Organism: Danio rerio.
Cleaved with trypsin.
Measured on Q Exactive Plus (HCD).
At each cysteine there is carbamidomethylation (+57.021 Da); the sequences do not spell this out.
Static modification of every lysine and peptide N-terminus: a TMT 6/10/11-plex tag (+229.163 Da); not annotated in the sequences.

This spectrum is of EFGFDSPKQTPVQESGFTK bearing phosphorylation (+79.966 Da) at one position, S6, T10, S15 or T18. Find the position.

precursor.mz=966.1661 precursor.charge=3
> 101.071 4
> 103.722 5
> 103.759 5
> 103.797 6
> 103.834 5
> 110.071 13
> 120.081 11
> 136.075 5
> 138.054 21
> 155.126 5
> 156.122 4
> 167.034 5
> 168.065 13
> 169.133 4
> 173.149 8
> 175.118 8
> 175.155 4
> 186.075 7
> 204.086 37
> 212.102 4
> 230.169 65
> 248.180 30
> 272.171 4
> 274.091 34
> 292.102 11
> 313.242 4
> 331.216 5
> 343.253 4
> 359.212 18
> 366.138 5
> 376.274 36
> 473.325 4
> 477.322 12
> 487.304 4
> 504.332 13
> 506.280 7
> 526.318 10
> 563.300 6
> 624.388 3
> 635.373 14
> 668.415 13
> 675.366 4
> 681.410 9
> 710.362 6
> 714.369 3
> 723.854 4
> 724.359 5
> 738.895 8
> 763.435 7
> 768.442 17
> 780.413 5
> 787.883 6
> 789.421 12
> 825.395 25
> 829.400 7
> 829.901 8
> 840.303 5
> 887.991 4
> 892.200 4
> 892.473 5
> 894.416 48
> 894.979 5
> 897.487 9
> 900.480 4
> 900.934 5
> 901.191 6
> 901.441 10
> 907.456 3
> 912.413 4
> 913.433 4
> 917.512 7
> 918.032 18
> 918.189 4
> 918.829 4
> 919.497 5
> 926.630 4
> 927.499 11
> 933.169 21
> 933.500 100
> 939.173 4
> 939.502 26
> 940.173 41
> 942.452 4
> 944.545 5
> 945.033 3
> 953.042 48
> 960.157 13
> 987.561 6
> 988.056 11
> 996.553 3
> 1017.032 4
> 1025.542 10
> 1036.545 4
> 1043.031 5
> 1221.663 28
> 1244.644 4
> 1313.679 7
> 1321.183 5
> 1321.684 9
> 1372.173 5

The observation of b8++ at 723.854, b9++ at 787.883 and y13++ at 953.042 is consistent with S6 and inconsistent with T10. A modification at S6 accounts for y5 at 768.442, y13++ at 953.042 and y9 at 1221.663, whereas one at S15 does not. The signal assigned to y5 at 768.442, y13++ at 953.042 and y9 at 1221.663 is compatible with S6 and not with T18. The site is S6, that is, EFGFDS(ph)PKQTPVQESGFTK.

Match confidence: 0.99
Fragment annotation:
376.274,y1
477.322,y2
624.388,y3
681.410,y4
768.442,y5
897.487,y6
1025.542,y7
1221.663,y9
953.042,y13++
1036.545,y14++
359.212,b1
506.280,b2
563.300,b3
710.362,b4
825.395,b5
723.854,b8++
787.883,b9++
987.561,y14-H3PO4++
894.416,b6-H3PO4
738.895,b9-H3PO4++
789.421,b10-H3PO4++
829.400,b10-H2O++
829.901,b10-NH3++
331.216,a1
933.500,precursor-H3PO4+++
960.157,precursor-H2O+++
101.071,immonium Q
120.081,immonium F
230.169,cleaved tag
724.359,b8++ isotope
988.056,y14-H3PO4++ isotope